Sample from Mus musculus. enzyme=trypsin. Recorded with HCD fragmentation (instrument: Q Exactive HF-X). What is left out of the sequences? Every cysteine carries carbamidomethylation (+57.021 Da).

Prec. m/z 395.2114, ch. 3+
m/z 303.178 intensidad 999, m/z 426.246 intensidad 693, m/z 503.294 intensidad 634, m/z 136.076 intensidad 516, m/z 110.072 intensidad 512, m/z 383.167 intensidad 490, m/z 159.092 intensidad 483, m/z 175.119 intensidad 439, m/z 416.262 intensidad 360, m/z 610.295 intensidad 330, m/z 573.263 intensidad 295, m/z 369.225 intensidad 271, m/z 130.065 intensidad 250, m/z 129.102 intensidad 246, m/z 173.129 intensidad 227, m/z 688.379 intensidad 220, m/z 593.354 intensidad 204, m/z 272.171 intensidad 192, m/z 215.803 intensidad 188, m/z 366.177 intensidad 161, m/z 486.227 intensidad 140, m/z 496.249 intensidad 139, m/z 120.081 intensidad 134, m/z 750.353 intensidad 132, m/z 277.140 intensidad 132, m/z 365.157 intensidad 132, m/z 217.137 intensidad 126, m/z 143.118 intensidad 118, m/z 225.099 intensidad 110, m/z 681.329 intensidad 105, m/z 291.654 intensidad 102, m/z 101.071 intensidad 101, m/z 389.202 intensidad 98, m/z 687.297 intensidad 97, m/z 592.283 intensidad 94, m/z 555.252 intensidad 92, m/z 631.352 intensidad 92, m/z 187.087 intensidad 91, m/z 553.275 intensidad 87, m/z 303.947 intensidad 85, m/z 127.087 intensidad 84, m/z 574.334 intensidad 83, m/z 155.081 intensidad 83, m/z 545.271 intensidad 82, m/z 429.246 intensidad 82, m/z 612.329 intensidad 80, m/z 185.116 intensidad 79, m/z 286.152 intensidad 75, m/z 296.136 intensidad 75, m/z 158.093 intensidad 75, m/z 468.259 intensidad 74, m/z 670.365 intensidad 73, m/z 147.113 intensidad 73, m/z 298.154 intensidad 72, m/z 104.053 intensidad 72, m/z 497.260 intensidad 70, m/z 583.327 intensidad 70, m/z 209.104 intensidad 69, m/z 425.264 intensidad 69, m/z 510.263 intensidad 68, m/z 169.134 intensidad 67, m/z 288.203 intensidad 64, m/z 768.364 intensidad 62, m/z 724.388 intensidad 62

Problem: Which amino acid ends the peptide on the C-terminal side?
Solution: R = arginine.

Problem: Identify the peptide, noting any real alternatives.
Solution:
* HSSALGGASLGAR (prob. 0.99)

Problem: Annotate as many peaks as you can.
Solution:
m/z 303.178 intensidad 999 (y3), m/z 426.246 intensidad 693 (none), m/z 503.294 intensidad 634 (y5), m/z 136.076 intensidad 516 (none), m/z 110.072 intensidad 512 (immonium H), m/z 383.167 intensidad 490 (b4), m/z 159.092 intensidad 483 (none), m/z 175.119 intensidad 439 (y1), m/z 416.262 intensidad 360 (y4), m/z 610.295 intensidad 330 (b7), m/z 573.263 intensidad 295 (none), m/z 369.225 intensidad 271 (none), m/z 130.065 intensidad 250 (none), m/z 129.102 intensidad 246 (none), m/z 173.129 intensidad 227 (none), m/z 688.379 intensidad 220 (y8), m/z 593.354 intensidad 204 (none), m/z 272.171 intensidad 192 (none), m/z 215.803 intensidad 188 (none), m/z 366.177 intensidad 161 (none), m/z 486.227 intensidad 140 (none), m/z 496.249 intensidad 139 (b5), m/z 120.081 intensidad 134 (none), m/z 750.353 intensidad 132 (b9-H2O), m/z 277.140 intensidad 132 (b6^2+), m/z 365.157 intensidad 132 (b4-H2O), m/z 217.137 intensidad 126 (none), m/z 143.118 intensidad 118 (none), m/z 225.099 intensidad 110 (b2), m/z 681.329 intensidad 105 (b8), m/z 291.654 intensidad 102 (none), m/z 101.071 intensidad 101 (none), m/z 389.202 intensidad 98 (none), m/z 687.297 intensidad 97 (none), m/z 592.283 intensidad 94 (b7-H2O), m/z 555.252 intensidad 92 (none), m/z 631.352 intensidad 92 (y7), m/z 187.087 intensidad 91 (none), m/z 553.275 intensidad 87 (b6), m/z 303.947 intensidad 85 (none), m/z 127.087 intensidad 84 (none), m/z 574.334 intensidad 83 (y6), m/z 155.081 intensidad 83 (none), m/z 545.271 intensidad 82 (none), m/z 429.246 intensidad 82 (none), m/z 612.329 intensidad 80 (none), m/z 185.116 intensidad 79 (none), m/z 286.152 intensidad 75 (y3-NH3), m/z 296.136 intensidad 75 (none), m/z 158.093 intensidad 75 (y1-NH3), m/z 468.259 intensidad 74 (a5), m/z 670.365 intensidad 73 (y8-H2O), m/z 147.113 intensidad 73 (none), m/z 298.154 intensidad 72 (none), m/z 104.053 intensidad 72 (none), m/z 497.260 intensidad 70 (none), m/z 583.327 intensidad 70 (none), m/z 209.104 intensidad 69 (none), m/z 425.264 intensidad 69 (none), m/z 510.263 intensidad 68 (none), m/z 169.134 intensidad 67 (none), m/z 288.203 intensidad 64 (none), m/z 768.364 intensidad 62 (b9), m/z 724.388 intensidad 62 (none)
Likely also present: AREESWGPPR (3+, m/z 395.53): y2 272.171, y3 369.225, y4 426.246, b4 486.227, b5 573.263, y5 612.329